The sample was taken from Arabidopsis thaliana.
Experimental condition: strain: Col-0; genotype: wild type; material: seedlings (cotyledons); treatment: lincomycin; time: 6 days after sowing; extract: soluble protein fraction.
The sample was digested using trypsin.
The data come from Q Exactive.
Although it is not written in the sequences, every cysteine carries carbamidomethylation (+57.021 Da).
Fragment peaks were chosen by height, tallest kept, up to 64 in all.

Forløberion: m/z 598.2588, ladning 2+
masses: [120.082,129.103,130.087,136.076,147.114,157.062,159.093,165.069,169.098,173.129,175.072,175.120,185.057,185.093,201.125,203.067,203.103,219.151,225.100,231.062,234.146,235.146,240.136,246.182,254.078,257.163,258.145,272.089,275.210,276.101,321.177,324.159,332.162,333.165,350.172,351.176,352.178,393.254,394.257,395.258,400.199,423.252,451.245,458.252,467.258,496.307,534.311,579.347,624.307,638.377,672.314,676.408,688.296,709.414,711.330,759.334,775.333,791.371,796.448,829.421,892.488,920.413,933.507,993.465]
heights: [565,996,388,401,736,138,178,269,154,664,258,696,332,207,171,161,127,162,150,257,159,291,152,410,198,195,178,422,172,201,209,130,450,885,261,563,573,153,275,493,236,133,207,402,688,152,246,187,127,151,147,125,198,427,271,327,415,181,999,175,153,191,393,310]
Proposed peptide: M(ox)QETNDWQK [0.90]
Modified residues: oxidation on M1
Formula: C49H74N14O19S
Calculated mass: 1194.4975 Da
Share of listed intensity explained: 17%
Cleavages seen: 3 of 8
Precursor neutral mass: 1194.503 Da
Explained peaks: 147.114 y1 +K; 791.371 y6; 920.413 y7 +E; 276.101 b2 +M(ox)Q; 129.103 y1-18; 130.087 y1-17; 257.163 y2-18; 258.145 y2-17; 672.314 y5-18; 159.093 Imm-W